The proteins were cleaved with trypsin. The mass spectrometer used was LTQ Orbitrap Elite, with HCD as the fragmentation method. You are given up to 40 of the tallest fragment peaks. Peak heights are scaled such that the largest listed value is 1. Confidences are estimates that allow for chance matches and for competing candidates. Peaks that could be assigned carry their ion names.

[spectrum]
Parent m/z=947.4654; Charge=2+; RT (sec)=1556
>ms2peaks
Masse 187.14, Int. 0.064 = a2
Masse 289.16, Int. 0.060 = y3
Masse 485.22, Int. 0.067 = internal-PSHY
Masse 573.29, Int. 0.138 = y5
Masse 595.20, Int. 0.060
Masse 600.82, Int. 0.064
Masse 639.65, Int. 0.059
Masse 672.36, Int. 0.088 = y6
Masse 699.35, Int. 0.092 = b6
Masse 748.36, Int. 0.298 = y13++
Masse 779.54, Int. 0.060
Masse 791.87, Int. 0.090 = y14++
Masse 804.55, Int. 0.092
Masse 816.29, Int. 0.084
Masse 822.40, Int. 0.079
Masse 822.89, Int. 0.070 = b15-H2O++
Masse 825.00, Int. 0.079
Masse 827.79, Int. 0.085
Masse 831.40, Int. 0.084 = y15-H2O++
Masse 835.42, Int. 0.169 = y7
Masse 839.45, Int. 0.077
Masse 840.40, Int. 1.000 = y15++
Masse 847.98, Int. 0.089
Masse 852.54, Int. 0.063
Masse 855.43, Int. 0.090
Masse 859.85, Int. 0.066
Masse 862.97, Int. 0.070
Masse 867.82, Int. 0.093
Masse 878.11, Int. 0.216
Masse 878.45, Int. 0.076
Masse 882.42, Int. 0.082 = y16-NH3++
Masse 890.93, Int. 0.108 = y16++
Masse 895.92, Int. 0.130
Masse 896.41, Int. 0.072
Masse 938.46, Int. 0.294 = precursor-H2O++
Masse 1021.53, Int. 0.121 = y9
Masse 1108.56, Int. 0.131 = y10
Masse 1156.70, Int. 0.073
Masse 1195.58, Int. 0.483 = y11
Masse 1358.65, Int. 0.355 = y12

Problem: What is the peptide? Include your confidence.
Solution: LTPSHYSSSVYVFHGGR
Match confidence: 0.99
Lower-ranked matches: -

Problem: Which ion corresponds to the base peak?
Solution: Ion: y15++. m/z: 840.40. Corresponds to the last 15 residues (PSHYSSSVYVFHGGR), charge 2+.